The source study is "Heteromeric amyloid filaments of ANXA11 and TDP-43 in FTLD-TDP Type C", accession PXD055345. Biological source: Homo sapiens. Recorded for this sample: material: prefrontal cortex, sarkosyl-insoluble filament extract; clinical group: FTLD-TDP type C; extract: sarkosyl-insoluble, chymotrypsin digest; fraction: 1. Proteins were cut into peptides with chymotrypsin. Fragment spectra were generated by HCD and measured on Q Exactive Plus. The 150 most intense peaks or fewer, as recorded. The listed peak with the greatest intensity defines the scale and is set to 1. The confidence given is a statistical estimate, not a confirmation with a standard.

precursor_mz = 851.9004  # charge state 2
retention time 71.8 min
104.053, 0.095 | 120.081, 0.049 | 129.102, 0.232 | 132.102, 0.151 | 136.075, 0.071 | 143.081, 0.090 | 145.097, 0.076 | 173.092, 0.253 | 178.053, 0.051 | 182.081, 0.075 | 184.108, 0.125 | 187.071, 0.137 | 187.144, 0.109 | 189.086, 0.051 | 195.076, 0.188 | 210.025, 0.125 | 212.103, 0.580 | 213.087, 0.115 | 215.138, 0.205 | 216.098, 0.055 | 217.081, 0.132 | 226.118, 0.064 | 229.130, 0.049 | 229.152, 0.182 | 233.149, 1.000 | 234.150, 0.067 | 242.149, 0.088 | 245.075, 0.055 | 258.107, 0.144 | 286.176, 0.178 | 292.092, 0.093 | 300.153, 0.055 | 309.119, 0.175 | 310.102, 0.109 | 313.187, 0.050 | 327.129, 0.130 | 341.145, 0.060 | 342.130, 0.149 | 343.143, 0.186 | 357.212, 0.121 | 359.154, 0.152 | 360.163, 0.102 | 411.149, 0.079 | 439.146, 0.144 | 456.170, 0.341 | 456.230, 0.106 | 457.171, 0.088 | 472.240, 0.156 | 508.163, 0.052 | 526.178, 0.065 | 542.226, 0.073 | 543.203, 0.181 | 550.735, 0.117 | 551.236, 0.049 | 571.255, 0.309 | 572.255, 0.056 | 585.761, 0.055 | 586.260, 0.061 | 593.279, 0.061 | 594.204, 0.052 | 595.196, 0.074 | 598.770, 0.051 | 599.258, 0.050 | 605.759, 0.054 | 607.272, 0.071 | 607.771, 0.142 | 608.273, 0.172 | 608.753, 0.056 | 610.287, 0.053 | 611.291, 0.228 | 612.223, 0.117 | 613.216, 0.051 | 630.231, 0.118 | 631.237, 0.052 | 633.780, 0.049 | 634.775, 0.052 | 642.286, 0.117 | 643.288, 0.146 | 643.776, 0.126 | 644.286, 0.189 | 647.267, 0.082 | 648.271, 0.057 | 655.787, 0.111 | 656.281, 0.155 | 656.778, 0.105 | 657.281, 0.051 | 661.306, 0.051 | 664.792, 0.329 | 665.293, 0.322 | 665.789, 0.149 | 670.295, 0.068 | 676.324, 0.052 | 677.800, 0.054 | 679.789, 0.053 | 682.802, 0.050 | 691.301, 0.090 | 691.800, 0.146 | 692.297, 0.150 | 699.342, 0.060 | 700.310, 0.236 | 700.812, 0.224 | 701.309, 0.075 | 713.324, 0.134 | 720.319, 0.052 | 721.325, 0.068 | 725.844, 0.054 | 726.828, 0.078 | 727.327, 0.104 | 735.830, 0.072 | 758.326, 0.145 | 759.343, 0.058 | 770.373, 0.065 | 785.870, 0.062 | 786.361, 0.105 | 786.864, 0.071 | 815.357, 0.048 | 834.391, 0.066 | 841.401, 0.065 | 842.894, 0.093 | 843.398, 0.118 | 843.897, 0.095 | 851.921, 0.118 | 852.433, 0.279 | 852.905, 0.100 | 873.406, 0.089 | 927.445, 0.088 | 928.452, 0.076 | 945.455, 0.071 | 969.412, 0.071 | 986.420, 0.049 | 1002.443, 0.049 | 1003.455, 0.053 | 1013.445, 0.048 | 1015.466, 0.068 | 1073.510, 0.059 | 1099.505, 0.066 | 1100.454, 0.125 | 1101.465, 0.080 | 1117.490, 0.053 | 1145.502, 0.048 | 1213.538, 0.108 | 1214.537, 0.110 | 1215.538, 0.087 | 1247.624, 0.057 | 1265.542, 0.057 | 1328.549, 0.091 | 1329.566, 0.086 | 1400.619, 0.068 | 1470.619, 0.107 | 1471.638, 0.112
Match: NPDESSKPNMIDAATL
Confidence in the match: near certain, 99%
Competing matches: nothing close
Mods: none
Chemical formula: C70H115N19O28S
Calculated mass: 1701.7880 Da
Mass error: -1.0 ppm
Share of listed intensity explained: 67%
Cleavages seen: 13 of 15
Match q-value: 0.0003
Protein match: Fibrinogen gamma chain (FGG, P02679)
Protein positions: 95-110
Order taken from the database: N1-P2, P8-N9
Labelled peaks: 104.05 immonium M; 132.10 y1; 143.08 int(AA); 145.10 int(AT-CO); 173.09 int(AT); 184.11 a2; 187.07 int(DA); 189.09 int(ES-CO); 195.08 b2-NH3; 212.10 b2; 213.09 int(PD); 215.14 y2-H2O; 217.08 int(ES); 233.15 y2; 234.15 y2 isotope; 245.08 int(DE); 258.11 int(DAA); 286.18 y3-H2O; 300.15 int(IDA); 309.12 b3-H2O; 310.10 b3-NH3; 313.19 int(SKP); 327.13 b3; 342.13 int(PDE); 343.14 int(PNM); 357.21 y4-H2O; 359.15 int(DAAT); 439.15 b4-NH3; 456.17 b4; 457.17 b4 isotope; 472.24 y5-H2O; 526.18 b5-NH3; 542.23 b10-NH3^2+; 543.20 b5; 550.74 b10^2+; 551.24 b10^2+ isotope; 571.26 int(PNMID); 572.26 int(PNMID) isotope; 598.77 b11-NH3^2+; 607.27 b11^2+; 612.22 b6-H2O; 613.22 b6-NH3; 630.23 b6; 631.24 b6 isotope; 642.29 int(PNMIDA); 644.29 int(PDESSK); 655.79 b12-H2O^2+; 656.28 b12-NH3^2+; 656.78 b12-NH3^2+ isotope; 657.28 b12-NH3^2+ 2nd isotope; 664.79 b12^2+; 665.29 b12^2+ isotope; 665.79 b12^2+ 2nd isotope; 691.30 b13-H2O^2+; 691.80 b13-NH3^2+; 692.30 b13-NH3^2+ isotope; 700.31 b13^2+; 700.81 b13^2+ isotope; 701.31 b13^2+ 2nd isotope; 726.83 b14-H2O^2+; 727.33 b14-NH3^2+; 735.83 b14^2+; 758.33 b7; 785.87 y15-H2O^2+; 786.36 b15^2+; 786.86 b15^2+ isotope; 842.89 p-H2O^2+; 843.40 p-NH3^2+; 843.90 p-NH3^2+ isotope; 927.45 y9-H2O; 928.45 y9-H2O isotope; 945.46 y9; 969.41 b9; 1100.45 b10; 1101.47 b10 isotope; 1213.54 b11; 1214.54 b11 isotope; 1215.54 b11 2nd isotope; 1247.62 y12; 1328.55 b12; 1470.62 b14